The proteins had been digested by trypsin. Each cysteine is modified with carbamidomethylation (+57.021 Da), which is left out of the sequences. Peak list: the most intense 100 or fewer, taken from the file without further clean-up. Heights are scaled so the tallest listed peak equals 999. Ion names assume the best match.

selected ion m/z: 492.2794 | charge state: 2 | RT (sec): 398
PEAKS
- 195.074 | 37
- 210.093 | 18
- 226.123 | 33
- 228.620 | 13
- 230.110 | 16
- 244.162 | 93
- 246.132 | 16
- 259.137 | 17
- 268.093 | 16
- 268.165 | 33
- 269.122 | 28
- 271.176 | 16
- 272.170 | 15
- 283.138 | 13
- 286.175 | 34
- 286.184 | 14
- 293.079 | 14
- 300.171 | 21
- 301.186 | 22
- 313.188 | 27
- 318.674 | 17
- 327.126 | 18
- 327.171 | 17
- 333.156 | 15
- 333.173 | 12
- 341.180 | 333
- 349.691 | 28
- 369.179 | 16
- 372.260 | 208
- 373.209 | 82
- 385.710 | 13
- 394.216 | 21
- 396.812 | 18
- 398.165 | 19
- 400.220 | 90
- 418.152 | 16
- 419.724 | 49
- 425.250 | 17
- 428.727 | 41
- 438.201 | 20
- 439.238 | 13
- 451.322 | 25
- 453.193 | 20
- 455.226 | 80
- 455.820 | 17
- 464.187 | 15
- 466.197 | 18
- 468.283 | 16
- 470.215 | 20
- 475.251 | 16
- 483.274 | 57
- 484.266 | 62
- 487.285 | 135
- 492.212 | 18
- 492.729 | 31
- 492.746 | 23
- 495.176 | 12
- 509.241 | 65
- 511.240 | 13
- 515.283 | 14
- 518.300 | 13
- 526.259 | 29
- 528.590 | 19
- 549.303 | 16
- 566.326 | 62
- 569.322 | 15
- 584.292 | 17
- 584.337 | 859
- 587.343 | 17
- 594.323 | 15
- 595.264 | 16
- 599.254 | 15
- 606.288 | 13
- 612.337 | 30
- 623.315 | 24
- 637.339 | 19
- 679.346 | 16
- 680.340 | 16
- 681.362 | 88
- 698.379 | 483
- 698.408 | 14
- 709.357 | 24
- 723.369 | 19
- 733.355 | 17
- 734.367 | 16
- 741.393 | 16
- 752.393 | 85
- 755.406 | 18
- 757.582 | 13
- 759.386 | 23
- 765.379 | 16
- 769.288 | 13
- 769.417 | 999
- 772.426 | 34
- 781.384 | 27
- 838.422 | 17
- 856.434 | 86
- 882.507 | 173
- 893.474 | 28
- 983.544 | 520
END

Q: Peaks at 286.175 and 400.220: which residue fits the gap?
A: Gap of 114.045 observed, consistent with residue mass 114.043 for asparagine (N).

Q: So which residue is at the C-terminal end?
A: Lysine, written K.

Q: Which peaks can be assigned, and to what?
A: 244.162 is y2 | 372.260 is y3 | 487.285 is y4 | 584.337 is y5 | 698.379 is y6 | 349.691 is y6^2+ | 769.417 is y7 | 882.507 is y8 | 286.175 is b3 | 400.220 is b4 | 566.326 is y5-H2O | 681.362 is y6-NH3 | 341.180 is y6-NH3^2+ | 752.393 is y7-NH3 | 268.165 is b3-H2O | 595.264 is b6-NH3 | 723.369 is b7-NH3 | 483.274 is prec-H2O^2+ | 983.544 is prec | 283.138 is ANP internal | 398.165 is ANPD internal | 455.226 is NPDK internal

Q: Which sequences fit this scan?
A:
  TLANPDKPK (0.99)

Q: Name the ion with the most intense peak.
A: The ion observed at m/z 769.417 is y7. It represents the last 7 residues (ANPDKPK), charge 1+.

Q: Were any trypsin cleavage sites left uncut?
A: No, none.

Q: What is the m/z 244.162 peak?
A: For m/z 244.162, the assignment is y2: the last 2 residues (PK), charge 1+.

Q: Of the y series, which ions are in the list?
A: y2, y3, y4, y5, y6, y7 and y8.